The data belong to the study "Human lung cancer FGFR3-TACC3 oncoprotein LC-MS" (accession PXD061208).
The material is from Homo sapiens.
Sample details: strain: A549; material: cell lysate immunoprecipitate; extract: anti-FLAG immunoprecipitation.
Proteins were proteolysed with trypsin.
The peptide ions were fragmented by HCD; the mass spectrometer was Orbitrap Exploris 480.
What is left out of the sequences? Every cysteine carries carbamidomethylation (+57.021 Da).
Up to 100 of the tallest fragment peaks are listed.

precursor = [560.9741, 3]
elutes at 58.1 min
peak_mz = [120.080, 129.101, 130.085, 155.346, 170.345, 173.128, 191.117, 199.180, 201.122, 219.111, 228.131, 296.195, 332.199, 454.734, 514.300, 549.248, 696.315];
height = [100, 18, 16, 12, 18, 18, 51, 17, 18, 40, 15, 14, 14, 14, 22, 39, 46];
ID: AFLISLLNLFDDTAK
Probability correct: 0.90
Calculated mass: 1679.9134 Da
Mass error: -7.7 ppm
Organism: Homo sapiens
Observed mass: 1679.900 Da
Residues the ladder does not order: A1-F2, I4-L9, D11-K15
Matched peaks: 120.080 imm(F); 191.117 a2; 696.315 y6; 219.111 b2; 549.248 y5; 514.300 b5-H2O; 201.122 y2-NH3; 129.101 y1-H2O; 130.085 y1-NH3; 332.199 b3